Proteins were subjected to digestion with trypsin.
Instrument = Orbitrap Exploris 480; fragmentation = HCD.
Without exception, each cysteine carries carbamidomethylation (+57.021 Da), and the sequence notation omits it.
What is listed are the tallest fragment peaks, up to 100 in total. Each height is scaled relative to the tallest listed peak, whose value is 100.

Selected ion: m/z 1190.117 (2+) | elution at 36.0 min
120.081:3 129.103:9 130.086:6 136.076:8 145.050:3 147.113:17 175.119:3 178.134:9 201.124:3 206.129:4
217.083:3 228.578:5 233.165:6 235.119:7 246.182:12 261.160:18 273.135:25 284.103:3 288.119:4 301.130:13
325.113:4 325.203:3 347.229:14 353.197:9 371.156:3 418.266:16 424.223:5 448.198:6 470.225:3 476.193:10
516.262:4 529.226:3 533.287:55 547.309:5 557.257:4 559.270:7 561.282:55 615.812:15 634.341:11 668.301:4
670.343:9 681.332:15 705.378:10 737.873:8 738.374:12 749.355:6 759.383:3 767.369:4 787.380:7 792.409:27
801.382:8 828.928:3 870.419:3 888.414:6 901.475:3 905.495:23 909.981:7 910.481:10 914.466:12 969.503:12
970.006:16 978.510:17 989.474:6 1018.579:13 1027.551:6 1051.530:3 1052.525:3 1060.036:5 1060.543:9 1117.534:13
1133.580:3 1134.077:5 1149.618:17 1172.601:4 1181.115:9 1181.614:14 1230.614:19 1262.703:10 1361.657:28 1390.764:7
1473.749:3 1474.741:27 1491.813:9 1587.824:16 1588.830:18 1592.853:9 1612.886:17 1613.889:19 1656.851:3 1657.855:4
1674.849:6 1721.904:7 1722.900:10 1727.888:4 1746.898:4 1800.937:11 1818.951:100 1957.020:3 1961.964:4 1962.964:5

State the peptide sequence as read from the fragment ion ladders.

The precursor at m/z 1190.117, charge 2+, has a neutral mass of 2378.219 Da.

y fragments, read from the C-terminus, starting with one water and one proton (19.018):
y1 147.113: +128.095 = K
y2 246.182: +99.069 = V
y3 347.229: +101.047 = T
y4 418.266: +71.037 = A
y5 547.309: +129.043 = E
y6 634.341: +87.032 = S
y7 705.378: +71.037 = A
y8 792.409: +87.031 = S
y9 905.495: +113.086 = L/I
y10 1018.579: +113.084 = L/I
y11 1149.618: +131.039 = M
y12 1262.703: +113.085 = L/I
y13 1390.764: +128.061 = Q
y14 1491.813: +101.049 = T
y15 1592.853: +101.040 = T
y16 1721.904: +129.051 = E
y17 1818.951: +97.047 = P
MH+ exceeds the last y ion by 560.28, corresponding to a gap of unknown composition

Starting from a proton (1.007), the b series reads from the N-terminus:
b2 261.160: +260.153 = a mass that would fit F + L/I
b3 424.223: +163.063 = Y
b4 561.282: +137.059 = H
b6 787.380: +226.098 = a mass that would fit E + P
b8 989.474: +202.094 = a mass that would fit A + M, or T + T
b9 1117.534: +128.060 = Q
b10 1230.614: +113.080 = L/I
b11 1361.657: +131.043 = M
b12 1474.741: +113.084 = L/I
b13 1587.824: +113.083 = L/I
b14 1674.849: +87.025 = S
b? 1961.964: +287.115 = a mass that would fit T + W

Putting the steps together: (260.153 Da)YHPETTQLMLLSASEATVK. This is not a full sequence. Read L as L or I.

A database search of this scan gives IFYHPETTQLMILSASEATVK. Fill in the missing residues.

IF weighs 260.152, for the gap of 260.153.
The whole peptide comes to 2378.219 Da, against 2378.219 measured.

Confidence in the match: 99%
Peak labels: F immonium (120.081), y1-H2O (129.103), y1-NH3 (130.086), Y immonium (136.076), y1 (147.113), LS internal (201.124), SE internal (217.083), a2 (233.165), HP internal (235.119), y2 (246.182), b2 (261.160), YH-CO internal (273.135), ASE internal (288.119), YH internal (301.130), y3 (347.229), y4 (418.266), b3 (424.223), FYH internal (448.198), a4 (533.287), y5 (547.309), PETTQ internal (557.257), b4 (561.282), b10++ (615.812), y6 (634.341), PETTQL internal (670.343), b11++ (681.332), y7 (705.378), b12++ (737.873), b12++ M+1 (738.374), a6 (759.383), b6 (787.380), y8 (792.409), b14-H2O++ (828.928), b7-H2O (870.419), y17-NH3++ (901.475), y9 (905.495), y17++ (909.981), y17++ M+1 (910.481), y18-H2O++ (969.503), y18-H2O++ M+1 (970.006), y18++ (978.510), b8 (989.474), y10 (1018.579), y19-NH3++ (1051.530), y19++ (1060.036), y19++ M+1 (1060.543), b9 (1117.534), y20++ (1133.580), y20++ M+1 (1134.077), y11 (1149.618), p-H2O++ (1181.115), p-NH3++ (1181.614), b10 (1230.614), y12 (1262.703), b11 (1361.657), y13 (1390.764), b12 (1474.741), y14 (1491.813), b13 (1587.824), b13 M+1 (1588.830), y15 (1592.853), b14-H2O (1656.851), b14-H2O M+1 (1657.855), b14 (1674.849), y16 (1721.904), y16 M+1 (1722.900), b15-H2O (1727.888), y17-H2O (1800.937), y17 (1818.951), b17 (1961.964), b17 M+1 (1962.964)